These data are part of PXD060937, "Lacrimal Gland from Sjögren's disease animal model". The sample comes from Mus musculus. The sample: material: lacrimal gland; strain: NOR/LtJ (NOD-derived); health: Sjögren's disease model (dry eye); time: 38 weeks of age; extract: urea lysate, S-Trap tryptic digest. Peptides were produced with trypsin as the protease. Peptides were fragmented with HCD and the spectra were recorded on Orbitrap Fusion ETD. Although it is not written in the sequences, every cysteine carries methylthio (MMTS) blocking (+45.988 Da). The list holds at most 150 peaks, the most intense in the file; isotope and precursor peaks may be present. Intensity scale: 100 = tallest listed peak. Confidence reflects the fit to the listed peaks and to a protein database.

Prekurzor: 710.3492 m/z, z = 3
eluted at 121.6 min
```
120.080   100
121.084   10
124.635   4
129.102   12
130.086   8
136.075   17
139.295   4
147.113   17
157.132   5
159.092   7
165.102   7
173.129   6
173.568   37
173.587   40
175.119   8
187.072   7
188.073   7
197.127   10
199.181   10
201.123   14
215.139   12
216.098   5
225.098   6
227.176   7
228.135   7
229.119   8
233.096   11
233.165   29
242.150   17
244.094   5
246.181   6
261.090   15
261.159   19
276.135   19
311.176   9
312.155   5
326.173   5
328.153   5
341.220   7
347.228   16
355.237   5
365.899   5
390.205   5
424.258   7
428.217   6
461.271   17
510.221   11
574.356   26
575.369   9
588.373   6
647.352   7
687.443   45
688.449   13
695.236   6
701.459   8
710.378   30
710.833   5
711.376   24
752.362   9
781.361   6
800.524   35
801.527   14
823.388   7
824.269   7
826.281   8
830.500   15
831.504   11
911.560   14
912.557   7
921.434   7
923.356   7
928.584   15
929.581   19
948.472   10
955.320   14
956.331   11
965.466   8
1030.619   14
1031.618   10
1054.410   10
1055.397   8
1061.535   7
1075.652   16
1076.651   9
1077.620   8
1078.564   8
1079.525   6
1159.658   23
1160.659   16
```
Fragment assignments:
147.113  y1
246.181  y2
347.228  y3
461.271  y4
574.356  y5
687.443  y6
800.524  y7
928.584  y8
1075.652  y9
261.090  b2
826.281  b7
955.320  b8
129.102  y1-H2O
130.086  y1-NH3
911.560  y8-NH3
233.096  a2
341.220  int(ILN)
355.237  int(QII)
120.080  imm(F)
121.084  imm(F) isotope
688.449  y6 isotope
801.527  y7 isotope
912.557  y8-NH3 isotope
956.331  b8 isotope
1076.651  y9 isotope
Putative peptide: MEMDDFGEVFQIILNTVK (confidence 99%)
PTMs: none; Error: +1.7 ppm; Source protein: Protein diaphanous homolog 1 (Diaph1, O08808)